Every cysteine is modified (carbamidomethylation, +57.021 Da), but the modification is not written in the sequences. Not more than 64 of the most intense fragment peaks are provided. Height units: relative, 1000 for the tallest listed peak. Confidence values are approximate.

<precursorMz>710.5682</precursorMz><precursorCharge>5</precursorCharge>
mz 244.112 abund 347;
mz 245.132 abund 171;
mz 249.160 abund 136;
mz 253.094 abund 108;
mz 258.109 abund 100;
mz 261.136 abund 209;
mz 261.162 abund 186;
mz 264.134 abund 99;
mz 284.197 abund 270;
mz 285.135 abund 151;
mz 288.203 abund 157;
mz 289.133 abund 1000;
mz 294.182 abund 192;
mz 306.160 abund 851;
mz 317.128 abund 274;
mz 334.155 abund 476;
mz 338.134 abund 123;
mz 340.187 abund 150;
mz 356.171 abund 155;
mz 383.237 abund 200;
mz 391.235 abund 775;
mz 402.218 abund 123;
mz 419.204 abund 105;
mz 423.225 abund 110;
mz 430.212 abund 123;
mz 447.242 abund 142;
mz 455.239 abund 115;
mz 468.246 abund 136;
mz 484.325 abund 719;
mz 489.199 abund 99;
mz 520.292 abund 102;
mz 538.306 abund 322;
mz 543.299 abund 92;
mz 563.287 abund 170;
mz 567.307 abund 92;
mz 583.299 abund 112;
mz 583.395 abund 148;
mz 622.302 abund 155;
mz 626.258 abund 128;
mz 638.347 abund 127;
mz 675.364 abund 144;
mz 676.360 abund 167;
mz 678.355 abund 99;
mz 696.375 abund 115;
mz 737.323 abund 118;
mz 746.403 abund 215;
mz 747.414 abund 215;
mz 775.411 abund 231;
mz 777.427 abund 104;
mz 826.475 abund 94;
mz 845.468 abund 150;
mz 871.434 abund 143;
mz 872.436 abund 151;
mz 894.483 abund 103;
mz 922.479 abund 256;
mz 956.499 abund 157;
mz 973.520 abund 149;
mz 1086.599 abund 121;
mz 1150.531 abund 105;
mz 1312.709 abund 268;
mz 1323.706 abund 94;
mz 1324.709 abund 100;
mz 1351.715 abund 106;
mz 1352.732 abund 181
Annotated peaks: 294.18 is y2; 391.24 is y3; 538.31 is y4; 675.36 is y5; 746.40 is y6; 845.47 is y7; 973.52 is y8; 1086.60 is y9; 1312.71 is y11; 520.29 is y4-H2O; 956.50 is y8-NH3; 340.19 is internal PEI; 356.17 is internal AHF; 447.24 is internal WFL; 455.24 is internal VAHF; 468.25 is internal LEQP
Matches:
* (carb)-EMMQARTYPLRWFLLEQPEIQVAHFPFK: good
Modified residues: carbamylation on the N-terminus
Calculated mass: 3547.7897 Da
Share of listed intensity explained: 26%
Backbone bonds with an ion: 9 of 27
Protein's organism: Homo sapiens

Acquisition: The sample was prepared from Homo sapiens. Urinary exosomes isolated from human urine; proteins digested, peptides fractionated for deep proteome analysis; ubiquitin-remnant (K-GG) peptides enriched by immunoprecipitation; LC-MS/MS on Q Exactive. The experiment used HCD for fragmentation.